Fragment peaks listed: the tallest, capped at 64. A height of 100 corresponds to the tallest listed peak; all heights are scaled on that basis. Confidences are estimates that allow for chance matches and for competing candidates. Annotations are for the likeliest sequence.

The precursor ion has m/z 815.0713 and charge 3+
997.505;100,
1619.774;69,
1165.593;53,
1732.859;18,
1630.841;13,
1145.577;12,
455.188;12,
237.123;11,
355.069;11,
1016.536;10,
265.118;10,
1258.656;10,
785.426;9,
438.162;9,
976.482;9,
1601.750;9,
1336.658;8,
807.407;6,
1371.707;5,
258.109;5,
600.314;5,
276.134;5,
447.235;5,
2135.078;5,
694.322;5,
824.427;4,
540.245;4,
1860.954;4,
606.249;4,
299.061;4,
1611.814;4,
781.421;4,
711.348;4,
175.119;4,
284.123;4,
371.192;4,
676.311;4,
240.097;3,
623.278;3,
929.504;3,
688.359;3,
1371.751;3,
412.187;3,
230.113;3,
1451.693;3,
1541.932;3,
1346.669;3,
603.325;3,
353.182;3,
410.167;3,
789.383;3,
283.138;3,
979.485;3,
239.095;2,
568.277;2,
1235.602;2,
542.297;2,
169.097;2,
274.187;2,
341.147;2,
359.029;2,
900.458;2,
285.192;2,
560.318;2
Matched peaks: [(169.097, "PA internal"), (175.119, "y1"), (237.123, "a2"), (265.118, "b2"), (274.187, "y2"), (276.134, "FQ internal"), (283.138, "NPA internal"), (284.123, "PAD internal"), (285.192, "K(+43.01)L internal"), (341.147, "PADG internal"), (412.187, "b3"), (447.235, "FQK(+43.01) internal"), (455.188, "PADGN internal"), (540.245, "b4"), (560.318, "FQK(+43.01)L internal"), (623.278, "PDVSHS internal"), (694.322, "b5-NH3"), (711.348, "b5"), (785.426, "y7"), (807.407, "b6-NH3"), (824.427, "b6"), (900.458, "y8"), (997.505, "y9"), (1165.593, "y11"), (1336.658, "y13"), (1451.693, "y14"), (1619.774, "y16"), (1732.859, "y17")]
Call: TYFQK(+43.01)LPADGNPAPDVSHSTVR (fairly confident)
PTMs: carbamylation on K5
Molecular formula: C107H163N31O35
Calculated monoisotopic mass: 2442.1928 Da
Order not fixed by the main ion series: T1-Y2, P7-A8, G10-N11, P12-A13, V16-T20

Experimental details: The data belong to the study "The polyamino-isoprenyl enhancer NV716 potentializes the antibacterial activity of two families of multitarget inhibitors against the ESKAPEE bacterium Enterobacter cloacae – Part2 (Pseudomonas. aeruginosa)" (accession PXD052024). The sample derives from Pseudomonas aeruginosa BWHPSA046. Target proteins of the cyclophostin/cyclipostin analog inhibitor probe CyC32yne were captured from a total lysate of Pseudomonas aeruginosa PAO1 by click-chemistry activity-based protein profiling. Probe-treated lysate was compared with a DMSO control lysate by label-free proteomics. Sample details: strain: PAO1; material: total cell lysate; extract: streptavidin enrichment of desthiobiotin-clicked proteins. The peptides come from proteins digested with trypsin. Which instrument? Q Exactive Plus. The software merged each recognised isotope cluster into one peak at charge 1.